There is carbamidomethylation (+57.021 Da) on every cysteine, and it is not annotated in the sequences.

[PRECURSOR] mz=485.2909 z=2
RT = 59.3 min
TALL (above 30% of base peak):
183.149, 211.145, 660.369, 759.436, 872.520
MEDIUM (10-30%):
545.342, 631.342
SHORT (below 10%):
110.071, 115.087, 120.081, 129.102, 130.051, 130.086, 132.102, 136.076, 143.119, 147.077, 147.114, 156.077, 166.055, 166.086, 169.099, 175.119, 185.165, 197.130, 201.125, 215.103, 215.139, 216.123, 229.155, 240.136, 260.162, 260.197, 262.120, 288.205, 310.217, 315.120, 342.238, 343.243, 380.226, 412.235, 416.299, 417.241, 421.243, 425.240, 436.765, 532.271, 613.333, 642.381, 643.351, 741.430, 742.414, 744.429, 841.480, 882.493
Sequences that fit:
1. PIVDELRK - confident, 99%
Mods: none
Formula: C43H76N12O13
Calculated mass: 968.5655 Da
Precursor mass error: +1.8 ppm
Share of listed intensity explained: 77%
Backbone bonds with an ion: 6 of 7
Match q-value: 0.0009
Cleavage: one end was not made by the enzyme
Order not shown by the fragments: L6-R7
Peak identities:
129.102: y1-H2O
130.086: y1-NH3
147.114: y1
183.149: a2
211.145: b2
215.103: VD internal
310.217: b3
380.226: y6++
412.235: b7++
416.299: y3
425.240: b4
436.765: y7++
545.342: y4
660.369: y5
741.430: y6-H2O
742.414: y6-NH3
759.436: y6
872.520: y7

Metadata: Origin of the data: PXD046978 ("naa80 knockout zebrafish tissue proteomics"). The sample derives from Danio rerio. Recorded for this sample: material: gut; genotype: wild type. Protein cleavage by trypsin. Fragmentation was carried out by HCD, with Orbitrap Exploris 480 as the instrument.